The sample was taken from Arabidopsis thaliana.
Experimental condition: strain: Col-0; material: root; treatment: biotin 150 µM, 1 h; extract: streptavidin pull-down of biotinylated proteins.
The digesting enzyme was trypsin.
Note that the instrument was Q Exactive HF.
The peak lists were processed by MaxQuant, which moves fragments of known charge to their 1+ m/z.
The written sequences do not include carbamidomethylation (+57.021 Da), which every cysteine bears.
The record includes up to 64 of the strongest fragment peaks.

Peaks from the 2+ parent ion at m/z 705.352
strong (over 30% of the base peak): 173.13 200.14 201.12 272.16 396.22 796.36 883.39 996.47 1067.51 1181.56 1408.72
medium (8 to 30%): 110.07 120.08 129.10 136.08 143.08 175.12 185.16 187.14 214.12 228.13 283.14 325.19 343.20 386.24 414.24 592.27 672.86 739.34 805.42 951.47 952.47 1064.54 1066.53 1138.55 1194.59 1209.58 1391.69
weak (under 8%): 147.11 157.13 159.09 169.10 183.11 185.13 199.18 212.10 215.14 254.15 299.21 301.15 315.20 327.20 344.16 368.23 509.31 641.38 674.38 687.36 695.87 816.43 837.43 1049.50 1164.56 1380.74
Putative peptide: SIAAALSGFSNSER - 0.99
Cleavages seen: 9 of 13; Observed mass: 1408.689 Da
Ion assignments: y1 (175.12) | y5 (592.27) | y6 (739.34) | y7 (796.36) | y8 (883.39) | y9 (996.47) | y10 (1067.51) | y11 (1138.55) | y12 (1209.58) | b2 (201.12) | b3 (272.16) | b4 (343.20) | b5 (414.24) | y10-H2O (1049.50) | b2-H2O (183.11) | b3-H2O (254.15) | b4-H2O (325.19) | b5-H2O (396.22) | b6-H2O (509.31) | a2 (173.13) | a4 (315.20) | a5 (386.24) | internal-AA (143.08) | internal-IA-CO (157.13) | internal-IA (185.13) | internal-AAA (214.12) | internal-IAAA (327.20) | immonium F (120.08)